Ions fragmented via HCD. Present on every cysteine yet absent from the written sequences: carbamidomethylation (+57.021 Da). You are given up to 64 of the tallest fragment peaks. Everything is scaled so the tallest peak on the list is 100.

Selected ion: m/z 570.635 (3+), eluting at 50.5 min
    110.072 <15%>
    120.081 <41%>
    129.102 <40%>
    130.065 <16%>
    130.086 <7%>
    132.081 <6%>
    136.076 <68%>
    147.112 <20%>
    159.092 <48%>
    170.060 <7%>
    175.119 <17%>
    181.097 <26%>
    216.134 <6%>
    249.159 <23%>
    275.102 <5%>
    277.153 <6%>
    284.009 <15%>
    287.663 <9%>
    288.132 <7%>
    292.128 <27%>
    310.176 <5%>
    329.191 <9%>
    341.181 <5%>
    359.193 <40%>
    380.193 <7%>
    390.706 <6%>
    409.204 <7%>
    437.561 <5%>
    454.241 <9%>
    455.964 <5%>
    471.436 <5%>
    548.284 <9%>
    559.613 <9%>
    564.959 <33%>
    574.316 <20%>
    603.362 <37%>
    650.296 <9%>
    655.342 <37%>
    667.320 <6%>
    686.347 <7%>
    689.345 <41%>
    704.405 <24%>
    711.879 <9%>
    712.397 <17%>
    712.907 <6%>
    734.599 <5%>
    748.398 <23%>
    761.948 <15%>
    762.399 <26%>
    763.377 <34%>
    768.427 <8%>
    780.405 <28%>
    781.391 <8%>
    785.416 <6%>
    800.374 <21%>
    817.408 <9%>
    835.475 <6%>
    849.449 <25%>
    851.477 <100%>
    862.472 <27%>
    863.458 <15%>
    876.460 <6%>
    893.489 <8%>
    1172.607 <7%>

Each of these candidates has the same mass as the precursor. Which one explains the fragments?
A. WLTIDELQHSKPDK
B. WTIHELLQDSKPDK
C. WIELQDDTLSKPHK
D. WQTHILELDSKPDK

Which one? B, WTIHELLQDSKPDK.

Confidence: 0.99
Explained peaks: immonium H (110.072) | y1-H2O (129.102) | y1-NH3 (130.086) | y1 (147.112) | immonium W (159.092) | y5++ (287.663) | b2 (288.132) | y3-H2O (341.181) | y3 (359.193) | int. IHE (380.193) | b6++ (390.706) | y7++ (409.204) | precursor-NH3+++ (564.959) | y5 (574.316) | y11++ (655.342) | b5 (667.320) | y6 (689.345) | y12++ (711.879) | y13++ (762.399) | b6 (780.405) | y7-NH3 (800.374) | y7 (817.408) | b7 (893.489) | y10 (1172.607)